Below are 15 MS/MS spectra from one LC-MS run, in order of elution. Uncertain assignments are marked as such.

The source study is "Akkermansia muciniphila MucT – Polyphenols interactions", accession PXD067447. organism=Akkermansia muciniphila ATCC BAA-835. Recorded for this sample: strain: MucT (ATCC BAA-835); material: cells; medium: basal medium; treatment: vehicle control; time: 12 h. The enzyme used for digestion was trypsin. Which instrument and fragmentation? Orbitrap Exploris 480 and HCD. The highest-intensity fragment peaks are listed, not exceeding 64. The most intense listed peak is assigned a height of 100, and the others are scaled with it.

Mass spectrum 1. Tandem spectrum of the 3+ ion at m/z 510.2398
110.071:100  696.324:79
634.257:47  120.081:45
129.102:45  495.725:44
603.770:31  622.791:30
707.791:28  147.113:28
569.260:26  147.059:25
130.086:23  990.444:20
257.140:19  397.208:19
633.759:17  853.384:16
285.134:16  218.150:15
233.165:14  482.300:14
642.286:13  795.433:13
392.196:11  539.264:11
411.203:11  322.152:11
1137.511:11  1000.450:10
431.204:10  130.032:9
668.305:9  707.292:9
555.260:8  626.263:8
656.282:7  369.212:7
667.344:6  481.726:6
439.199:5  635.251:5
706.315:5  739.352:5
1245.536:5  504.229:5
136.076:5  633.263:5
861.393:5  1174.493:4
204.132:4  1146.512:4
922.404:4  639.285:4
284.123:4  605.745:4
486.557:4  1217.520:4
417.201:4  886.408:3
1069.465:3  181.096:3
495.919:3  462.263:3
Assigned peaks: H immonium = 110.071, F immonium = 120.081, y1-H2O = 129.102, y1-NH3 = 130.086, y1 = 147.113, y2 = 218.150, a2 = 257.140, b2 = 285.134, b5(2+) = 322.152, y3 = 392.196, b7(2+) = 431.204, b8(2+) = 495.725, y4 = 539.264, b9(2+) = 569.260, y10(2+) = 622.791, b5-NH3 = 626.263, b10(2+) = 656.282, y5 = 668.305, y11(2+) = 696.324, b7 = 861.393, y7 = 886.408, b8 = 990.444, b9 = 1137.511
Best candidate: HFSRDFAEFC[Propionamide]AK
Confidence: 90%
Mods: propionamide on C10; Molecular formula: C69H97N19O19S; Monoisotopic mass: 1527.6929 Da; Neutral mass: 1527.698 Da; Order taken from the database: S3-D5, F6-A7

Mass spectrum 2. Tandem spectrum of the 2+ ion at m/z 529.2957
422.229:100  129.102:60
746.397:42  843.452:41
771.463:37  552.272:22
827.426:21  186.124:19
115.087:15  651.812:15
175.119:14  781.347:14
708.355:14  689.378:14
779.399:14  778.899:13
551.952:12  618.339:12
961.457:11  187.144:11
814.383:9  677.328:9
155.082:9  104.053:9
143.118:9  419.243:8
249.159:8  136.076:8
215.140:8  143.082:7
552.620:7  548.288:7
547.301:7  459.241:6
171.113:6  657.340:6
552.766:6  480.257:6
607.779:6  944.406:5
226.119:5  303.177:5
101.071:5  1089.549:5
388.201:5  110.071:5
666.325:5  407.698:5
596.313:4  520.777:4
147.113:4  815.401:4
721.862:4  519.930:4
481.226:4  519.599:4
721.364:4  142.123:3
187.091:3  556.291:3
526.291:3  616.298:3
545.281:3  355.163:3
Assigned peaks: Q immonium = 101.071, M immonium = 104.053, y1 = 175.119, a2 = 187.144, b2 = 215.140, internal PGA = 226.119, y3 = 419.243, y8(2+) = 422.229, precursor-NH3(2+) = 520.777, y4 = 547.301, y5 = 618.339, y6 = 689.378, y7 = 746.397, y8 = 843.452
Best candidate: LTPGAAQMLR
Confidence: 99%
Mods: none; Molecular formula: C45H80N14O13S; Monoisotopic mass: 1056.5750 Da; Neutral mass: 1056.577 Da; Order taken from the database: L1-T2, M8-L9

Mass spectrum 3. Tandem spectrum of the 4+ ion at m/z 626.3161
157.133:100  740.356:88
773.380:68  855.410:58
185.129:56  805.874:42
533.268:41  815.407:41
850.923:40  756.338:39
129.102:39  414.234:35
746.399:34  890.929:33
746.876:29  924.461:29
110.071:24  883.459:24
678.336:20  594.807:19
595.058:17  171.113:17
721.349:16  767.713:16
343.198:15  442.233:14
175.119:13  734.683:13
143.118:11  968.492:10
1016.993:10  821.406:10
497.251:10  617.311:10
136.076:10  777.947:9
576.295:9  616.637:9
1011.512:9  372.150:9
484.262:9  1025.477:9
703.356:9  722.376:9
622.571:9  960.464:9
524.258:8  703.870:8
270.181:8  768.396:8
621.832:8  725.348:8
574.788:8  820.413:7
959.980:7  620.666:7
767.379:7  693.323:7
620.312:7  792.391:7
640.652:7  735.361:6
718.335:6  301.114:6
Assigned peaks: H immonium = 110.071, internal GI-CO = 143.118, a2 = 157.133, internal GI = 171.113, y1 = 175.119, b2 = 185.129, internal IVG = 270.181, internal GEN = 301.114, internal GENA = 372.150, y7(2+) = 442.233, y9(2+) = 574.788, y4 = 576.295, y16(3+) = 616.637, y18(3+) = 678.336, y12(2+) = 703.356, y19(3+) = 721.349, y20(3+) = 740.356, y6 = 746.399, y13(2+) = 746.876, y21(3+) = 773.380, y14(2+) = 815.407, y15(2+) = 850.923, y7 = 883.459, y16(2+) = 924.461, y17(2+) = 959.980, y8 = 1011.512, y18(2+) = 1016.993
Best candidate: AIVGENAFAHSSGIHQHGILNC[Propionamide]R
Confidence: 70%
Neutral mass: 2501.235 Da

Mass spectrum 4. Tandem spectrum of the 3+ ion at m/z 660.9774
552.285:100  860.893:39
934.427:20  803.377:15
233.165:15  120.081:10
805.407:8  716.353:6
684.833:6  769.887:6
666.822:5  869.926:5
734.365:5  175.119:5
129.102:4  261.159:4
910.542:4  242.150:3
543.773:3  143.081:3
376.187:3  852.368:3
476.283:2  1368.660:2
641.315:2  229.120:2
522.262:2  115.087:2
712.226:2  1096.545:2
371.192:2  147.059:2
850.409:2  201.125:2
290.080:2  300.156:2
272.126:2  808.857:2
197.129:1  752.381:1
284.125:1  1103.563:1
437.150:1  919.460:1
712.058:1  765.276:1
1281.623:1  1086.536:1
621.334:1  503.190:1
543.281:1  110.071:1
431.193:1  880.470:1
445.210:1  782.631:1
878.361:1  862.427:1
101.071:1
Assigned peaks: F immonium = 120.081, y1 = 175.119, internal SI = 201.125, a2 = 233.165, b2 = 261.159, internal DC[Propionamide] = 290.080, b3 = 376.187, internal FDC[Propionamide] = 437.150, y4 = 476.283, internal DC[Propionamide]VN = 503.190, y9-H2O(2+) = 543.281, y9-NH3(2+) = 543.773, y9(2+) = 552.285, y11(2+) = 666.822, y12(2+) = 716.353, y13(2+) = 803.377, y7 = 850.409, y14(2+) = 860.893, y15(2+) = 934.427, y9-NH3 = 1086.536, y9 = 1103.563
Best candidate: IFDC[Propionamide]VNDPRNMETSIR
Confidence: 90%
Mods: propionamide on C4; Molecular formula: C82H133N25O28S2; Monoisotopic mass: 1979.9193 Da; Neutral mass: 1979.910 Da; Order taken from the database: N6-D7, P8-R9, N10-E12, T13-I15

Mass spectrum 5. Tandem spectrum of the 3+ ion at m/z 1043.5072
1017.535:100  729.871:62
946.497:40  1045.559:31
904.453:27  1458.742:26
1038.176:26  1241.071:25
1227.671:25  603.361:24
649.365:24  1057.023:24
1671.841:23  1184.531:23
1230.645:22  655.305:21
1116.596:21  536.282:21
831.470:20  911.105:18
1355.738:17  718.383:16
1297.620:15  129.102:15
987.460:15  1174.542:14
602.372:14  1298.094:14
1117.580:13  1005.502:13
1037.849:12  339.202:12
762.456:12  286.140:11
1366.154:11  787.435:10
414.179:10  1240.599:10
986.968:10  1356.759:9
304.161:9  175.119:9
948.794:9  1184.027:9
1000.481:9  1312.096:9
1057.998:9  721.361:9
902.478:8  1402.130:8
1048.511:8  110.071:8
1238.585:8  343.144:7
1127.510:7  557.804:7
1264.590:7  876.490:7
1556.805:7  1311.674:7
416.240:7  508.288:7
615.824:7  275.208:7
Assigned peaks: H immonium = 110.071, y1-H2O = 129.102, y2 = 275.208, b3 = 286.140, a5 = 508.288, b5 = 536.282, y5 = 602.372, b6 = 649.365, b7 = 762.456, y7 = 787.435, b8 = 876.490, y8 = 902.478, b9-NH3 = 946.497, precursor-NH3(3+) = 1037.849, precursor-NH3(3+)+i = 1038.176, y24(2+) = 1184.027, y24(2+)+i = 1184.531
Best candidate: DGIIHLINSGSAALDGCM[Oxidation]ACT[Dehydrated]GKDGQPVMKK
Confidence: 15%
Other possibilities: DGIIHLINSGS[Dehydrated]AALDGCM[Oxidation]ACTGKDGQPVMKK 10%; DGIIHLINS[Dehydrated]GSAALDGCM[Oxidation]ACTGKDGQPVMKK 5%; DGIIHLINSGSAALD[Dehydrated]GCM[Oxidation]ACTGKDGQPVMKK 5%
Neutral mass: 3127.500 Da

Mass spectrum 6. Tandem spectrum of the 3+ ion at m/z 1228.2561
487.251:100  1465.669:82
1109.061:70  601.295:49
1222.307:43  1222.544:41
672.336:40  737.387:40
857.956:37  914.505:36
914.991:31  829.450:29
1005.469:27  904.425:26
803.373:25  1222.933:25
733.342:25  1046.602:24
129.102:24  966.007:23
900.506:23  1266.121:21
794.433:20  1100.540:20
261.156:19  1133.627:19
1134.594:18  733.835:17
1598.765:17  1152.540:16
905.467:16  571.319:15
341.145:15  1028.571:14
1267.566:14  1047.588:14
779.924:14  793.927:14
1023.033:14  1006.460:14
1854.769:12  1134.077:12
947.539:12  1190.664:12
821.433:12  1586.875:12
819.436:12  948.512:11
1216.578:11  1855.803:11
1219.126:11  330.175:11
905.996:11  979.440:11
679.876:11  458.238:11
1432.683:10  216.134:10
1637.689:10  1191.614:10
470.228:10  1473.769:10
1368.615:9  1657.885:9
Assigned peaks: y1-H2O = 129.102, b2 = 216.134, y2 = 261.156, b3 = 330.175, internal NPE = 341.145, b4 = 458.238, y4-NH3 = 470.228, y4 = 487.251, b5 = 571.319, y5 = 601.295, y6 = 672.336, b13(2+) = 679.876, y13(2+) = 733.342, b14(2+) = 737.387, b15(2+) = 793.927, b15(2+)+i = 794.433, y7 = 803.373, b7 = 819.436, b16(2+) = 829.450, b17(2+) = 857.956, y8 = 904.425, b18-NH3(2+) = 905.996, b18(2+) = 914.505, b8 = 947.539, b19(2+) = 966.007, y9 = 1005.469, b20(2+) = 1023.033, b9 = 1046.602, b22-NH3(2+) = 1100.540, b22(2+) = 1109.061, b10 = 1133.627, y10 = 1152.540, b11 = 1190.664, y11 = 1267.566, y12 = 1368.615, y13 = 1465.669, b14 = 1473.769, b15 = 1586.875, y15 = 1637.689, b16 = 1657.885, y17 = 1854.769
Best candidate: SKNQLTFKVSGPADIAGICNGDPTDFTTMANPENK with an M+1 precursor
Confidence: 98%
Mods: none; Molecular formula: C157H249N43O55S2; Monoisotopic mass: 3680.7451 Da; Neutral mass: 3681.746 Da (M+1 peak); Order taken from the database: S1-K2, T6-F7, P12-A13, G21-D22, P32-E33, N34-K35

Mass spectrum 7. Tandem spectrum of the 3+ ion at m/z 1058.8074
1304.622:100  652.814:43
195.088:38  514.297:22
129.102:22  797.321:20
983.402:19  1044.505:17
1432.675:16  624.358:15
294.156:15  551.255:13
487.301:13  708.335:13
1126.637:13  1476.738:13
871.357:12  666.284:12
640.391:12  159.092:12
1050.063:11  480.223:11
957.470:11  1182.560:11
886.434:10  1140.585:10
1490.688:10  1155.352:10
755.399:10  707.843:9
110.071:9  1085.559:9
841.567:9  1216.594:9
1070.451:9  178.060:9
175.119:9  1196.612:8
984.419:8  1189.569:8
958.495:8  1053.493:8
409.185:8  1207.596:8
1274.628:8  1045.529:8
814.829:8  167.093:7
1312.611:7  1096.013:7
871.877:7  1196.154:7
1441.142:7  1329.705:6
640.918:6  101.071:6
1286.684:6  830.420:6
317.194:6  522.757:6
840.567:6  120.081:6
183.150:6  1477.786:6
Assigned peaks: Q immonium = 101.071, H immonium = 110.071, W immonium = 159.092, a2 = 167.093, y1 = 175.119, b2 = 195.088, b3 = 294.156, y3 = 317.194, b4 = 409.185, b5 = 480.223, y5 = 487.301, y10(2+) = 522.757, b6 = 551.255, y6 = 624.358, y12(2+) = 652.814, b7 = 666.284, y13-H2O(2+) = 707.843, y13-NH3(2+) = 708.335, y7 = 755.399, b8 = 797.321, b15(2+) = 814.829, y15(2+) = 830.420, b16(2+) = 871.357, y8 = 886.434, y9 = 957.470, b9 = 983.402, y10 = 1044.505, b10 = 1070.451, y20(2+) = 1096.013, y11-H2O = 1189.569, y12 = 1304.622, y13 = 1432.675
Best candidate: GHVDAADMWSSNNENLQPYSAMMHGLAAR with an M+1 precursor
Confidence: 99%
Mods: none; Molecular formula: C133H201N41O44S3; Monoisotopic mass: 3172.3913 Da; Neutral mass: 3173.400 Da (M+1 peak); Order taken from the database: G1-H2, S11-E14, P18-Y19, G25-L26

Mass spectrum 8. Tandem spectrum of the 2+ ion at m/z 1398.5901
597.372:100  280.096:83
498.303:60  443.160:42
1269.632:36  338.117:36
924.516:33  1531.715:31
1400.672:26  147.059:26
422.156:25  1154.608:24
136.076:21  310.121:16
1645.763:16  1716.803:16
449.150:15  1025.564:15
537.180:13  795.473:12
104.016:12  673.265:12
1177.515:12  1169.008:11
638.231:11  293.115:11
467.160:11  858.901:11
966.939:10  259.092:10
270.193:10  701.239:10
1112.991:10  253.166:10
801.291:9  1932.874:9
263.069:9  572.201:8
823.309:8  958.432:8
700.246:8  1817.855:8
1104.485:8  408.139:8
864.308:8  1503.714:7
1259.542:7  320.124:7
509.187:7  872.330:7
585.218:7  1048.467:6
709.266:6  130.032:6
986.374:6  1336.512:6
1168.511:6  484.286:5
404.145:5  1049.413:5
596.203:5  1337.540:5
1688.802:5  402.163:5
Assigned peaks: Y immonium = 136.076, b2-NH3 = 253.166, internal EE = 259.092, b2 = 270.193, y2 = 280.096, internal YE = 293.115, internal YC[Propionamide]-CO = 310.121, internal YC[Propionamide] = 338.117, internal NATD = 402.163, internal YEE-H2O = 404.145, internal DYE = 408.139, internal YEE = 422.156, y3 = 443.160, internal EYC[Propionamide]-H2O = 449.150, internal EYC[Propionamide] = 467.160, internal RLDV = 484.286, b4 = 498.303, internal TDYE = 509.187, internal DYEE = 537.180, y4 = 572.201, internal YEEY = 585.218, internal EEYC[Propionamide] = 596.203, b5 = 597.372, internal PTETED = 673.265, y5 = 701.239, b7 = 795.473, b15(2+) = 858.901, y6 = 864.308, b8 = 924.516, b17-NH3(2+) = 958.432, b17(2+) = 966.939, b9 = 1025.564, b18(2+) = 1048.467, b19-NH3(2+) = 1104.485, b19(2+) = 1112.991, b10 = 1154.608, b20-H2O(2+) = 1168.511, b20-NH3(2+) = 1169.008, b20(2+) = 1177.515, b11 = 1269.632, b12 = 1400.672, a13 = 1503.714, b13 = 1531.715, b14 = 1645.763, a15 = 1688.802, b15 = 1716.803, b16 = 1817.855, b17 = 1932.874
Best candidate: IRLDVPTETEDMMNATDYEEYC[Propionamide]S
Confidence: 75%
Neutral mass: 2795.166 Da

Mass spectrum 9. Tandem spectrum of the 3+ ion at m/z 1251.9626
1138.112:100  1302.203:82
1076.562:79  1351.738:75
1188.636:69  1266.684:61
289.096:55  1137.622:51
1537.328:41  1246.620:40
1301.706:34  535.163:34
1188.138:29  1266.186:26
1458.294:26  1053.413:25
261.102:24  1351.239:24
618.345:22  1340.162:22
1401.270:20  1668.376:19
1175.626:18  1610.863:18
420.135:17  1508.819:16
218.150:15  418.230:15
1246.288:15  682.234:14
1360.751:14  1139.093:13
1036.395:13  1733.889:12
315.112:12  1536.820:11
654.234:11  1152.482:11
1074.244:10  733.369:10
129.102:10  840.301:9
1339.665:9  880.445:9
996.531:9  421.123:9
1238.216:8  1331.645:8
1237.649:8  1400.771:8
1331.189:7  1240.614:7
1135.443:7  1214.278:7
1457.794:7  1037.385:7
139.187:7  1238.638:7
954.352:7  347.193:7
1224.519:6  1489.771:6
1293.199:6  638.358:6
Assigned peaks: y1-H2O = 129.102, y2 = 218.150, a2 = 261.102, b2 = 289.096, y3 = 347.193, y4 = 418.230, b3 = 420.135, internal C[Propionamide]MD = 421.123, b4 = 535.163, y6 = 618.345, a5 = 654.234, b5 = 682.234, y7 = 733.369, b7 = 840.301, y8 = 880.445, b8 = 954.352, y19(2+) = 996.531, b9-NH3 = 1036.395, b9 = 1053.413, y10 = 1076.562, b10-NH3 = 1135.443, y22(2+) = 1137.622, b10 = 1152.482, y11 = 1175.626, y23(2+) = 1188.138, y23(2+)+i = 1188.636, y24(2+) = 1237.649, precursor-NH3(3+) = 1246.288, precursor-NH3(3+)+i = 1246.620, y25(2+) = 1266.186, y25(2+)+i = 1266.684, y26-NH3(2+) = 1293.199, y26(2+) = 1301.706, y26(2+)+i = 1302.203, b26(2+) = 1339.665, b26(2+)+i = 1340.162, y27(2+) = 1351.239, y27(2+)+i = 1351.738, y13 = 1360.751, y28(2+) = 1400.771, y28(2+)+i = 1401.270, y29(2+) = 1457.794, y14 = 1489.771, y31(2+) = 1536.820
Best candidate: NC[Propionamide]MDFGTNVVAGVTPGKGGQLFEGKVPVFDTVAEAK
Confidence: 75%
Neutral mass: 3752.866 Da

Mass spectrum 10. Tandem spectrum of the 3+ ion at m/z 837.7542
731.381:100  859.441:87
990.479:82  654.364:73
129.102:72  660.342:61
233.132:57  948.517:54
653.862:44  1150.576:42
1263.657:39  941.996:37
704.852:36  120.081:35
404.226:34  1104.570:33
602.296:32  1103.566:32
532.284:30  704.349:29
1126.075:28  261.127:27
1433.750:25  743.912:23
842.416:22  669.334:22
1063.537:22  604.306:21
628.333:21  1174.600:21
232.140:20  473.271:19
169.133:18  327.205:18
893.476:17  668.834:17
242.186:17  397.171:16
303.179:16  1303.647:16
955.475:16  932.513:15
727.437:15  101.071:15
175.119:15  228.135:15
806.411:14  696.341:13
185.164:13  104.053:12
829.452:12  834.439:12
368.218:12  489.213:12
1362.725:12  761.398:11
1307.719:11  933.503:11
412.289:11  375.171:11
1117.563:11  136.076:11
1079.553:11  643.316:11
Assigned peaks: Q immonium = 101.071, M immonium = 104.053, F immonium = 120.081, y1 = 175.119, internal LN = 228.135, y2 = 232.140, a2 = 233.132, b2 = 261.127, y3 = 303.179, b3 = 375.171, y4 = 404.226, b4 = 489.213, y5 = 532.284, b5 = 602.296, b10(2+) = 604.306, y6-NH3 = 643.316, y6 = 660.342, b11(2+) = 668.834, b11(2+)+i = 669.334, b12(2+) = 704.349, b12(2+)+i = 704.852, y7 = 731.381, y8-NH3 = 842.416, y8 = 859.441, y9 = 990.479, b9 = 1079.553, y10 = 1103.566, y10+i = 1104.570, y11 = 1174.600, y12 = 1303.647
Best candidate: M[Oxidation]LNNLTTKFQEALMQAQQTAGR with an M+1 precursor
Confidence: 80%
Other possibilities: M[Oxidation]LNNLTTKFQ[Deamidated]EALMQAQQTAGR 10%
Neutral mass: 2510.241 Da (M+1 peak)

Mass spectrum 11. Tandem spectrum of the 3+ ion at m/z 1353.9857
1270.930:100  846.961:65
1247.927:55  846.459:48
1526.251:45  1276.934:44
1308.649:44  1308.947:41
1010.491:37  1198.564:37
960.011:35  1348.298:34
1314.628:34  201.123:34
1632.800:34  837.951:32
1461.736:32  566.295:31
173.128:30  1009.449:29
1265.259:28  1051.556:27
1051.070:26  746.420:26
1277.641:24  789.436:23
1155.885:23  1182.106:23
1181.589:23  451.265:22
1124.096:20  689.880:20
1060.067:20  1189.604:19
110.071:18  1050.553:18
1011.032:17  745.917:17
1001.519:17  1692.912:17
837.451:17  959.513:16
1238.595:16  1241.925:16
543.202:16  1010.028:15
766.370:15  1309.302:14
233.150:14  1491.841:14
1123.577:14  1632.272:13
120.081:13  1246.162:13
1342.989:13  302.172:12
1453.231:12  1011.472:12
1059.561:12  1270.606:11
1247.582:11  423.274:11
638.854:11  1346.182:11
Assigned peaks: H immonium = 110.071, F immonium = 120.081, a2 = 173.128, b2 = 201.123, y2 = 233.150, y3-H2O = 302.172, a4 = 423.274, b4 = 451.265, internal PDSNE = 543.202, b5 = 566.295, b11(2+) = 638.854, b13(2+) = 745.917, b13(2+)+i = 746.420, b7 = 766.370, b14(2+) = 789.436, b15-H2O(2+) = 837.451, b15-NH3(2+) = 837.951, b15(2+) = 846.459, b15(2+)+i = 846.961, b17(2+) = 959.513, b17(2+)+i = 960.011, b18-NH3(2+) = 1001.519, y9 = 1009.449, b18(2+) = 1010.028, b19-H2O(2+) = 1050.553, b19-NH3(2+) = 1051.070, b19(2+) = 1059.561, b19(2+)+i = 1060.067, b20(2+) = 1124.096, b21(2+) = 1181.589, precursor-NH3(3+) = 1348.298, b26-NH3(2+) = 1453.231, b26(2+) = 1461.736, b27(2+) = 1526.251, b29(2+) = 1632.272
Best candidate: SILHDAELRIQTLSNPETVQ[Deamidated]DKTDTDEPDSNEFSLT
Confidence: 65%
Other possibilities: SILHDAELRIQTLSNPETVQDKTDTDEPDSNEFSLT with an M+1 precursor 15%
Neutral mass: 4058.935 Da

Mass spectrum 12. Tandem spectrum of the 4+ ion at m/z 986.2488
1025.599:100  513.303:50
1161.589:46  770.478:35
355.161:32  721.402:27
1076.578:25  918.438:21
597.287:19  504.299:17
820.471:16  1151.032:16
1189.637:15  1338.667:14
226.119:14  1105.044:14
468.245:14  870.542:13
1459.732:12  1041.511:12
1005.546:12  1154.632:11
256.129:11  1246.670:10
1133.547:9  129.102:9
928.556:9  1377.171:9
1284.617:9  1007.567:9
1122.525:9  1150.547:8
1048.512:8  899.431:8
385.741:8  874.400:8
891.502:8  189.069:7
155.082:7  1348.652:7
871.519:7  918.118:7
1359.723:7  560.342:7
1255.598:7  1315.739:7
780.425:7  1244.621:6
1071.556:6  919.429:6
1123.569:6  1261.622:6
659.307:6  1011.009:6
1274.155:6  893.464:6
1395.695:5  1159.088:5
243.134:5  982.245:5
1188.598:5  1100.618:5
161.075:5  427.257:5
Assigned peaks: b3-NH3 = 256.129, y7 = 721.402, y8 = 820.471, y9 = 891.502, b27(3+) = 918.118, y10 = 1005.546, y11 = 1076.578, b22(2+) = 1150.547, y13 = 1246.670, b24(2+) = 1255.598, y28(2+) = 1395.695, b29-H2O(2+) = 1459.732
Best candidate: KGSITPGHPEFRDTEGVECTTGPLGQGIANAVGFALSAR with an M+1 precursor
Confidence: 30%
Neutral mass: 3940.966 Da (M+1 peak)

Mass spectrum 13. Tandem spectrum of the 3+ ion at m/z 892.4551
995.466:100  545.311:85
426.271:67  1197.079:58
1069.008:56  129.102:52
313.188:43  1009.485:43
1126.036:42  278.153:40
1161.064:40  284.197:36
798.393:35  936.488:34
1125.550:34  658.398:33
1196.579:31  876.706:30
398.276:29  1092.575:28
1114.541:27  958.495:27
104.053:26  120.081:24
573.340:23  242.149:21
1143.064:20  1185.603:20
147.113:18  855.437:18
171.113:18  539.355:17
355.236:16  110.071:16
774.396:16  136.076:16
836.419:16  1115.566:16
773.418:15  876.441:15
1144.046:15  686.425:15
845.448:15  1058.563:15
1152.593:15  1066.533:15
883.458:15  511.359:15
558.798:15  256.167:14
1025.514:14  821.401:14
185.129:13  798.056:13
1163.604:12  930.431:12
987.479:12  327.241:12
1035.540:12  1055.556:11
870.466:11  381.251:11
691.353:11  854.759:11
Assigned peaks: M immonium = 104.053, F immonium = 120.081, y1-H2O = 129.102, Y immonium = 136.076, y1 = 147.113, b2 = 171.113, internal IA = 185.129, internal GIA = 242.149, internal IAA = 256.167, y2 = 278.153, b3 = 284.197, internal GIAA = 313.188, a4 = 327.241, b4 = 355.236, internal IPGI = 381.251, a5 = 398.276, b5 = 426.271, a6 = 511.359, b6 = 539.355, y5 = 545.311, y6 = 658.398, b7 = 686.425, b13(2+) = 691.353, y7 = 773.418, y22(3+) = 798.056, y22(3+)+i = 798.393, y24(3+) = 854.759, y8 = 936.488, y18(2+) = 995.466, b19(2+) = 1009.485, y9 = 1035.540, y19(2+) = 1069.008, y10 = 1092.575, b21(2+) = 1114.541, y20(2+) = 1125.550, b22(2+) = 1143.064, y21(2+) = 1161.064, y11 = 1163.604, y22(2+) = 1196.579, y22(2+)+i = 1197.079
Best candidate: LGIAALFPKEMGMMAGVYDIPGIMK plus a sodium ion in place of a proton (+21.982 Da), site not determined
Confidence: 90%
Neutral mass: 2674.343 Da

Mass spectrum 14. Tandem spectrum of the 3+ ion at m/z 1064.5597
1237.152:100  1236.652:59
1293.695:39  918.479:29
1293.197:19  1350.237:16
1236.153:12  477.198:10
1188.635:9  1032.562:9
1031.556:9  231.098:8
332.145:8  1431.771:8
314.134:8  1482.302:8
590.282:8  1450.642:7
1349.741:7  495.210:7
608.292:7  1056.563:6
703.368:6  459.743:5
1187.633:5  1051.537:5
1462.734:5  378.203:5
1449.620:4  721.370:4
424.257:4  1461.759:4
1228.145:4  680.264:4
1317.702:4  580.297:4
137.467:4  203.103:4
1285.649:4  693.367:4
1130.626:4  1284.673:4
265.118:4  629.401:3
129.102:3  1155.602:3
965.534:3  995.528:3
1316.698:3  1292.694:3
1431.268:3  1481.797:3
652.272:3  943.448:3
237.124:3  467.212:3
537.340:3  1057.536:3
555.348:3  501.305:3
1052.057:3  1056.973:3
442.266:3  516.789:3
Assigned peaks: a2 = 203.103, b2 = 231.098, b3-H2O = 314.134, b3 = 332.145, internal TYI = 378.203, y7(2+) = 459.743, a4 = 467.212, b4-H2O = 477.198, b4 = 495.210, a5 = 580.297, b5-H2O = 590.282, b5 = 608.292, y5 = 693.367, b6-H2O = 703.368, b6 = 721.370, y7 = 918.479, y8 = 1031.556, y8+i = 1032.562, y9 = 1130.626, y20(2+) = 1236.153, y21(2+) = 1292.694, y11 = 1316.698, y11+i = 1317.702
Best candidate: TETYILPSWIC[Propionamide]RELVEGVLPQVQQYR
Confidence: 35%
Neutral mass: 3190.657 Da

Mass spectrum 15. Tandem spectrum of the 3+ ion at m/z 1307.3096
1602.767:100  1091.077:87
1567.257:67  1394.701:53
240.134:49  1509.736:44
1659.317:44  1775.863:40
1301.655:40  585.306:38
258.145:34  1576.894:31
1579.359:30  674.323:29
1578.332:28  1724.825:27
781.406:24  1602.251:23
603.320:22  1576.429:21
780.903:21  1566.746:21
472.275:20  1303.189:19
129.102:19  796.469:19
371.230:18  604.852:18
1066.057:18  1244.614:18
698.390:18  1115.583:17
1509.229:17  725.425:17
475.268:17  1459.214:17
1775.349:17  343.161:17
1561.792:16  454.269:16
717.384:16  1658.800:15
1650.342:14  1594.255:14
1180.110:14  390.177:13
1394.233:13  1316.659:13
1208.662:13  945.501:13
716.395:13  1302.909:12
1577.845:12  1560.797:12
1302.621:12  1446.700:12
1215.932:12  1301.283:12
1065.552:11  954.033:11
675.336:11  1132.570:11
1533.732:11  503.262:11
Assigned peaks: y1-H2O = 129.102, b3-H2O = 240.134, b3 = 258.145, b4 = 371.230, b5-H2O = 454.269, b5 = 472.275, b6-H2O = 585.306, b6 = 603.320, b7-H2O = 698.390, b7 = 716.395, y6 = 725.425, y13(2+) = 780.903, y13(2+)+i = 781.406, y7 = 796.469, y17(2+) = 1066.057, y18(2+) = 1115.583, b11 = 1132.570, y19(2+) = 1180.110, y20(2+) = 1244.614, precursor-H2O(3+) = 1301.283, y21(2+) = 1301.655, y23(2+) = 1394.701, y12-NH3 = 1446.700, y24(2+) = 1459.214, y25(2+) = 1509.736, y13 = 1560.797, y13+i = 1561.792, y26(2+) = 1567.257, y27-NH3(2+) = 1594.255, y27(2+) = 1602.767, y28(2+) = 1659.317, y29(2+) = 1724.825, y30(2+) = 1775.349, y30(2+)+i = 1775.863
Best candidate: GSLLTMLADTEGENEEVWRN[Deamidated]LPGFNWYAPVERPK
Confidence: 60%
Other possibilities: GSLLTMLADTEGENEEVWRNLPGFN[Deamidated]WYAPVERPK 30%
Neutral mass: 3918.907 Da